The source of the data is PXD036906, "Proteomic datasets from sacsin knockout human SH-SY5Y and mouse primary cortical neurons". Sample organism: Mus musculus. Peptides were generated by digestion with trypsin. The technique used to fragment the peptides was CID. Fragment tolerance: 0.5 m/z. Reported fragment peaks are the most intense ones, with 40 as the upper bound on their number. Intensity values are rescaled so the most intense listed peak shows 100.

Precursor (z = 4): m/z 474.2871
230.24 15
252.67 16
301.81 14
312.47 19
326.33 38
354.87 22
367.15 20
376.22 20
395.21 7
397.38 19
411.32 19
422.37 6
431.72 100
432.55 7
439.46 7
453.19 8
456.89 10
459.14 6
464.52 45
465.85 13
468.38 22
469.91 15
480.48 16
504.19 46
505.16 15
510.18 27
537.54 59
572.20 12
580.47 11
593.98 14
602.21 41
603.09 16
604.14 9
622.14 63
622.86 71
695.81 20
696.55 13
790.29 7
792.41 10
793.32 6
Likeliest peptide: (tmt)-HHFGINK(tmt)PEK(tmt) - 0.99
Modified residues: a TMT 6/10/11-plex tag on the N-terminus, a TMT 6/10/11-plex tag on K7 and a TMT 6/10/11-plex tag on K10
Chemical formula: C79[13C]12H143N20[15N]3O20
Calculated monoisotopic mass: 1893.1193 Da
Precursor error: -0.0 ppm
Explained intensity: 67%
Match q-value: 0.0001
Measured neutral mass: 1893.119 Da
Residues whose order the peaks leave open: P8-E9
Peaks accounted for: 376.22 [y1], 602.21 [y3], 301.81 [y3++], 480.48 [y4++], 537.54 [y5++], 593.98 [y6++], 622.86 [y7++], 510.18 [y9+++], 367.15 [b1], 504.19 [b2], 252.67 [b2++], 326.33 [b3++], 354.87 [b4++], 411.32 [b5++], 468.38 [b6++], 431.72 [b7+++], 459.14 [b6-H2O++], 695.81 [y8++ or b8++], 469.91 [p-H2O++++], 603.09 [y3 iso1]